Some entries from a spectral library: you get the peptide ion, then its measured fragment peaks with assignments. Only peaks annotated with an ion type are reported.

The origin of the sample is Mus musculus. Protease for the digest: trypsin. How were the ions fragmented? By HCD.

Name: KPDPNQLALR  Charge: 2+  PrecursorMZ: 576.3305
175.119 Th, 81 (y1)
213.086 Th, 50 (internal PD)
226.154 Th, 76 (b2)
323.172 Th, 99 (b3-H2O)
341.181 Th, 99 (b3)
406.241 Th, 90 (y7++)
512.285 Th, 57 (y9++)
567.818 Th, 90 (prec-NH3++)
697.400 Th, 44 (y6-NH3)
714.413 Th, 40 (y6)
794.457 Th, 43 (y7-NH3)
811.478 Th, 1000 (y7)
926.512 Th, 195 (y8)
1023.565 Th, 380 (y9)
Assignment confidence: 99%